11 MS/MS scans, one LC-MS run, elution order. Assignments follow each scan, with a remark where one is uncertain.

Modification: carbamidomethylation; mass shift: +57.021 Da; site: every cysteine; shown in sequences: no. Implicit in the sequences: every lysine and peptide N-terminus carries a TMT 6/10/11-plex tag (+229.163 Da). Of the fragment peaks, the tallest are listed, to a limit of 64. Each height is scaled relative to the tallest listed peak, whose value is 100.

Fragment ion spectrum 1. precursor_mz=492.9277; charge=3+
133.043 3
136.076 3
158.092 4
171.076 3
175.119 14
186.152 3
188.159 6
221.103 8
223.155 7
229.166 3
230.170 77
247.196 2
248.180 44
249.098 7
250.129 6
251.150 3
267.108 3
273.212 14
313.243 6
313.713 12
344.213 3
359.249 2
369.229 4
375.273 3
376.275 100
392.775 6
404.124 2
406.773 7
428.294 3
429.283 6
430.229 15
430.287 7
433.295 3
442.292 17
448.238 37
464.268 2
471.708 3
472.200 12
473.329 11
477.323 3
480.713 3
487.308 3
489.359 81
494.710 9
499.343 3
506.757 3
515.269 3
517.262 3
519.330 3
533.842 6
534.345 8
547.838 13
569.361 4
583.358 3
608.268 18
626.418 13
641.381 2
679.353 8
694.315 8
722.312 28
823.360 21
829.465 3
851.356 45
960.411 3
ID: W[+31.9898]CNEHLK
ID confidence: 90%
Peak annotations: y1 376.275, y2 489.359, y3 626.418, y3 2+ 313.713, y6 2+ 515.269, b1 448.238, b2 608.268, b3 722.312, b4 851.356, b5 2+ 494.710, y1-NH3 359.249, y4-H2O 2+ 369.229, y6-NH3 2+ 506.757, a3 694.315, a4 823.360, internal HL-CO 223.155, internal EH-H2O 249.098, internal HL 251.150, internal EH 267.108, internal CNE 404.124, imm. C(cam) 133.043, whole tag 230.170

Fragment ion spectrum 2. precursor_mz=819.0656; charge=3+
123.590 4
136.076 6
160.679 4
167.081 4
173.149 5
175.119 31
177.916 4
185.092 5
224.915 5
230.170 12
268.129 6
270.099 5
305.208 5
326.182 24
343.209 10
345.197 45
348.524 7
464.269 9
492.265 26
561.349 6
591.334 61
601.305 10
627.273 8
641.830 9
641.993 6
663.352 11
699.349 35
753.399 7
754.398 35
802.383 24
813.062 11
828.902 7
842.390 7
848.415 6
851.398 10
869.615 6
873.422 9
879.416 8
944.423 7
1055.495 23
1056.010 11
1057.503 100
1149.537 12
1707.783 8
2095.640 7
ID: DFVYPSSTRDPSASNGGGSPAR at M+1
ID confidence: 99%
Peak annotations: y1 175.119, y3 343.209, y7 601.305, y9 802.383, y10 873.422, y12 1057.503, y21 2+ 1055.495, b1 345.197, b2 492.265, b3 591.334, b4 754.398, b9 2+ 641.830, b10 2+ 699.349, y3-NH3 326.182, y18-NH3 2+ 842.390, a2 464.269, precursor-NH3 3+ 813.062, internal PS-H2O 167.081, internal PS 185.092, imm. Y 136.076, whole tag 230.170

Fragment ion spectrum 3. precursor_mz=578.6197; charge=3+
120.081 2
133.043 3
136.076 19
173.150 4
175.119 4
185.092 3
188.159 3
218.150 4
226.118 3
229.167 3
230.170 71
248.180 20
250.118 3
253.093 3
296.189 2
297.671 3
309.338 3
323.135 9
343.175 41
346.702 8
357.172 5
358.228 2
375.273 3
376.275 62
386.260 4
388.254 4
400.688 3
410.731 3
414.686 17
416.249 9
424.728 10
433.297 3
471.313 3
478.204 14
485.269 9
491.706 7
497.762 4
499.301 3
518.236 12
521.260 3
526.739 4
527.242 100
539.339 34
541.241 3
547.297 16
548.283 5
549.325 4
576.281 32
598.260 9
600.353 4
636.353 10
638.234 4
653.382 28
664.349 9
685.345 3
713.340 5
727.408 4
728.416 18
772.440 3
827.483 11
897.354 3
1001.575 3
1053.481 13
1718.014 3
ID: WCHDN[-17.0265]GVNYK
ID confidence: 75%
Peak annotations: y1 376.275, y2 539.339, y3 653.382, b1 416.249, b2 576.281, b3 713.340, b3 2+ 357.172, b4 2+ 414.686, b6 2+ 491.706, b7 2+ 541.241, b8 2+ 598.260, y3-NH3 636.353, a1 388.254, a2 548.283, a3 685.345, imm. C(cam) 133.043, imm. Y 136.076, whole tag 230.170

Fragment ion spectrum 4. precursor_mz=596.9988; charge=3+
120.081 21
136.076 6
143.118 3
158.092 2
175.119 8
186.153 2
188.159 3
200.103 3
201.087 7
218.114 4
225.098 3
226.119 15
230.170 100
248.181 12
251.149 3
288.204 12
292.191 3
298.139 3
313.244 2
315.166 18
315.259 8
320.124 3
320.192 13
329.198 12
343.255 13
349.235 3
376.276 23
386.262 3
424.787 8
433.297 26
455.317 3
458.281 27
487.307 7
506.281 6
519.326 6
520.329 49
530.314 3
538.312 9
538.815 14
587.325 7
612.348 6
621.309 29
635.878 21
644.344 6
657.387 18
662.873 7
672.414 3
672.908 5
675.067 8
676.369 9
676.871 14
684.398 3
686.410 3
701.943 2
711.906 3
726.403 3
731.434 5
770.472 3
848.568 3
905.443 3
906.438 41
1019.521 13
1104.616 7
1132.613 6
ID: IN[+0.9840]EGFDLLHSGK
ID confidence: 99%
Peak annotations: y1 376.276, y2 433.297, y3 520.329, y4 657.387, y4 2+ 329.198, y5 770.472, b1 343.255, b2 458.281, b3 587.325, b4 644.344, b6 906.438, b7 1019.521, b8 1132.613, y4-H2O 2+ 320.192, a1 315.259, a8 1104.616, internal HS 225.098, internal LH 251.149, internal GFD 320.124, imm. F 120.081, whole tag 230.170

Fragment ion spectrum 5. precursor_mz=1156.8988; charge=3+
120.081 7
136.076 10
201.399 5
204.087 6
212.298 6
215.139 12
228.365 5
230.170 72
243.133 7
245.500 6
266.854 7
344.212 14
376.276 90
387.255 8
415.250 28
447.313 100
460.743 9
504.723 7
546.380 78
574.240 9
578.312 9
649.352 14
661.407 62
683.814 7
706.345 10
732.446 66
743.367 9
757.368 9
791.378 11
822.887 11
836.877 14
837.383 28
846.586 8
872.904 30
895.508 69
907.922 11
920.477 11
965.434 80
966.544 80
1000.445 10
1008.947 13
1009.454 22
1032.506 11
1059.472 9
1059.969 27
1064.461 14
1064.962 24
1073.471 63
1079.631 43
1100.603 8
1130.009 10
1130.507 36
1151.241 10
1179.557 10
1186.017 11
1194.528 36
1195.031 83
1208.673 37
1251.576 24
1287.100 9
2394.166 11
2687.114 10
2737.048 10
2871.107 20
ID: NAYARDEFTNTCAADSEIELAYADVAK at M+2
ID confidence: 99%
Peak annotations: y1 376.276, y2 447.313, y3 546.380, y4 661.407, y5 732.446, y6 895.508, y7 966.544, y8 1079.631, y9 1208.673, b1 344.212, b2 415.250, b3 578.312, b4 649.352, b6 920.477, b6 2+ 460.743, b10 2+ 706.345, b12 2+ 836.877, b14 2+ 907.922, b15 2+ 965.434, b16 2+ 1008.947, b17 2+ 1073.471, b18 2+ 1130.009, b19 2+ 1194.528, b8-NH3 1179.557, b16-NH3 2+ 1000.445, b17-H2O 2+ 1064.461, b17-NH3 2+ 1064.962, b19-NH3 2+ 1186.017, a2 387.255, internal EI-CO 215.139, internal EI 243.133, imm. F 120.081, imm. Y 136.076, whole tag 230.170, b12 2+ isotope 837.383, b16 2+ isotope 1009.454, b18 2+ isotope 1130.507, b19 2+ isotope 1195.031

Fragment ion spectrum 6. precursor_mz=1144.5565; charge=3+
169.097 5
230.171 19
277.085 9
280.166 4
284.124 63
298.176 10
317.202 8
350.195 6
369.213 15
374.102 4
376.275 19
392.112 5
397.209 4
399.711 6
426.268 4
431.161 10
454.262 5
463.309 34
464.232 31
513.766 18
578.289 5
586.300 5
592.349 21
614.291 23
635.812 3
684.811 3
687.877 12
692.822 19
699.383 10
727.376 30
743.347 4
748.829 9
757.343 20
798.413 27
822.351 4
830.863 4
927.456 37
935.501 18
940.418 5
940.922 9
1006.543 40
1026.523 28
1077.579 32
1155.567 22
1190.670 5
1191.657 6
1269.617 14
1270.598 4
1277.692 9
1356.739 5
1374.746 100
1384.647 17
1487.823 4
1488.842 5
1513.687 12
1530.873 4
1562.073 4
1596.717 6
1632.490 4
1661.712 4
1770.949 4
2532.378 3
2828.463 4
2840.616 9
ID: not identified

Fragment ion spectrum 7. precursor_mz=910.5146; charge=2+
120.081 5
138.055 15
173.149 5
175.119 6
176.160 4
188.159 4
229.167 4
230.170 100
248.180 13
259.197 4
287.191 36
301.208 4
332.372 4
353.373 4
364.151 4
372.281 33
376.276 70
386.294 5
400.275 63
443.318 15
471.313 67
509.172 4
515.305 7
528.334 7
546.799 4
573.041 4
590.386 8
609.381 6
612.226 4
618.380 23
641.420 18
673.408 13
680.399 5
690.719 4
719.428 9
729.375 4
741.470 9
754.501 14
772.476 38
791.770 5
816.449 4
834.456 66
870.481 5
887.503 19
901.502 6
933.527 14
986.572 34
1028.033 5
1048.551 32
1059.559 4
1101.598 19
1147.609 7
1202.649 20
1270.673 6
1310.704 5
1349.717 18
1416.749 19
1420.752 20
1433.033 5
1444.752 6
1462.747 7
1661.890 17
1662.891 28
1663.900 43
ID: GLAFTDVDVD[-18.0106]SIK
ID confidence: 60%
Other contenders: GLAFTDVDVDS[-18.0106]IK 25%
The peaks do not settle the modification site.
Peak annotations, taking the likeliest candidate: y1 376.276, y4 673.408, y5 772.476, y6 887.503, y7 986.572, y8 1101.598, y9 1202.649, y10 1349.717, y11 1420.752, b1 287.191, b2 400.275, b3 471.313, b4 618.380, b5 719.428, b6 834.456, b7 933.527, b8 1048.551, b9 1147.609, b12 1444.752, y6-NH3 870.481, b6-H2O 816.449, a1 259.197, a2 372.281, a3 443.318, a4 590.386, a12 1416.749, precursor-H2O 2+ 901.502, internal FTD 364.151, imm. F 120.081, whole tag 230.170

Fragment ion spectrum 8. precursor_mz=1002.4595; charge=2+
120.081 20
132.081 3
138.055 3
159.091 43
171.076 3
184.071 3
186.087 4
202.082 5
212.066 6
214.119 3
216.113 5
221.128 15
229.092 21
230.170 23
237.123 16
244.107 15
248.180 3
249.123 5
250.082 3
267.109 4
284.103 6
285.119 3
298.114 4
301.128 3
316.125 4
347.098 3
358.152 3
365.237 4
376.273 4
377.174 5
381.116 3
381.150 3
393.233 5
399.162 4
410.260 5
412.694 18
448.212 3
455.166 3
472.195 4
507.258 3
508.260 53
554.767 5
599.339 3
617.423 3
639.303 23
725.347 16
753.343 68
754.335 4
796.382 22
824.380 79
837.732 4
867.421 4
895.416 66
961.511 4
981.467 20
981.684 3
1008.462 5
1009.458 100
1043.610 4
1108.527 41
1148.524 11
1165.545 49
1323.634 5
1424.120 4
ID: YDMNAANVGWNNSTFA
ID confidence: 99%
Peak annotations: y2 237.123, b1 393.233, b2 508.260, b3 639.303, b4 753.343, b5 824.380, b6 895.416, b7 1009.458, b8 1108.527, b9 1165.545, b9-NH3 1148.524, a1 365.237, a4 725.347, a5 796.382, a6 867.421, a7 981.467, internal NS-H2O 184.071, internal NA 186.087, internal NS 202.082, internal NV 214.119, internal GW-CO 216.113, internal TF-CO 221.128, internal NN 229.092, internal GW 244.107, internal TF 249.123, internal NNS-H2O 298.114, internal WN 301.128, internal NNS 316.125, internal GWN 358.152, internal GWNN 472.195, imm. F 120.081, imm. W 159.091, whole tag 230.170

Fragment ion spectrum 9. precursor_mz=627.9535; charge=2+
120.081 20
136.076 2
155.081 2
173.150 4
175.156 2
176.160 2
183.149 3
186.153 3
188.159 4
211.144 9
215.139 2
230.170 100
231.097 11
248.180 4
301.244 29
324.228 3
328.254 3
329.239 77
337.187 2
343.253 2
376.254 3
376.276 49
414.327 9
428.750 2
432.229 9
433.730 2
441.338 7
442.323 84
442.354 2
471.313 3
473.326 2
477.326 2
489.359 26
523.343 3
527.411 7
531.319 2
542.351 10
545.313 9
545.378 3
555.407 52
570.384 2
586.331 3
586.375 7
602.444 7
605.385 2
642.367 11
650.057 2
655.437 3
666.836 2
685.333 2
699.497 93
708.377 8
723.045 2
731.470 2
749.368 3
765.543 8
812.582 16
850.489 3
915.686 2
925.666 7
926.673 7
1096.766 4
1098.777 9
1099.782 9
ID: VIIPLLK at M+1
ID confidence: 85%
Peak annotations: y1 376.276, y2 489.359, y3 602.444, y4 699.497, y5 812.582, y6 925.666, b1 329.239, b2 442.323, b3 555.407, b5 765.543, a1 301.244, a2 414.327, a3 527.411, internal IP-CO 183.149, internal IP 211.144, internal IIP 324.228, whole tag 230.170, y6 isotope 926.673

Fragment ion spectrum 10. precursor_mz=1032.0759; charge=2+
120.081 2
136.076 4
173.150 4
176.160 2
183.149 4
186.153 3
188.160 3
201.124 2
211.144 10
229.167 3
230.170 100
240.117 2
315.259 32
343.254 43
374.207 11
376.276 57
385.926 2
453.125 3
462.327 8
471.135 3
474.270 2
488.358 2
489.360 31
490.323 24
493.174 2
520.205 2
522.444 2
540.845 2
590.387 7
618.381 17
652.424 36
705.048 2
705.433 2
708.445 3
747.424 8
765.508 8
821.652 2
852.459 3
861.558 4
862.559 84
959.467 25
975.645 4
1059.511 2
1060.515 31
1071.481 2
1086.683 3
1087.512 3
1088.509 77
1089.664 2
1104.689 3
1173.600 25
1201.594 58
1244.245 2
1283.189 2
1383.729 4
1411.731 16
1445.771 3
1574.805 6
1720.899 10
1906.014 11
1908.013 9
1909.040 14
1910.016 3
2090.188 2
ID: LFQED[-18.0106]DEIPLYLK
ID confidence: 45%
Other contenders: LFQEDD[-18.0106]EIPLYLK 40%
The peaks do not settle the modification site.
Peak annotations, taking the likeliest candidate: y1 376.276, y2 489.360, y3 652.424, y4 765.508, y5 862.559, y6 975.645, y7 1104.689, y10 1445.771, y12 1720.899, b1 343.254, b2 490.323, b3 618.381, b4 747.424, b6 959.467, b7 1088.509, b8 1201.594, b10 1411.731, b11 1574.805, y7-H2O 1086.683, b7-NH3 1071.481, a1 315.259, a2 462.327, a3 590.387, a7 1060.515, a8 1173.600, a10 1383.729, internal IP-CO 183.149, internal IP 211.144, internal PLY 374.207, internal ED[-18.0106]DE 471.135, imm. F 120.081, imm. Y 136.076, whole tag 230.170

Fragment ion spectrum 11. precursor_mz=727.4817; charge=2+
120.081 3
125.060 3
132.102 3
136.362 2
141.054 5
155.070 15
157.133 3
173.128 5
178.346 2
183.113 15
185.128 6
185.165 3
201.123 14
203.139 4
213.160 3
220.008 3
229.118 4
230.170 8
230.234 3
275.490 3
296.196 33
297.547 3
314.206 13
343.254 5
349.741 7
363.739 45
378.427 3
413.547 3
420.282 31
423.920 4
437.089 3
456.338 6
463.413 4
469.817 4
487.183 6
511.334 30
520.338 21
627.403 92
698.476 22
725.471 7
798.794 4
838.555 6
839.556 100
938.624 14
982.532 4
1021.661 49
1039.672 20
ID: LLGNVLVTVLAI
ID confidence: 99%
Peak annotations: y1 132.102, y2 203.139, b1 343.254, b2 456.338, b4 627.403, b6 839.556, b7 938.624, b8 1039.672, y2-H2O 185.128, b8-H2O 1021.661, internal VT-CO 173.128, internal VT-H2O 183.113, internal VL-CO 185.165, internal VT 201.123, internal VL 213.160, internal LVT-H2O 296.196, internal LVT 314.206, whole tag 230.170

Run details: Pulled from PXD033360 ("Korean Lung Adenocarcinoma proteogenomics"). The material is from Homo sapiens. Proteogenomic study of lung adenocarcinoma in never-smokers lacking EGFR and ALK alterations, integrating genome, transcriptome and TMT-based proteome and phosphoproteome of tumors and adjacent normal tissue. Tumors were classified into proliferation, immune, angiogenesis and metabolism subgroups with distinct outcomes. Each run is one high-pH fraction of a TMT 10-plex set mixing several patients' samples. The sample: material: lung tissue; clinical group: never-smoker lung adenocarcinoma without EGFR or ALK alteration; extract: tryptic peptides, high-pH reversed-phase fraction, global proteome; fraction: 12. Protease used: trypsin. Measured on Q Exactive (HCD).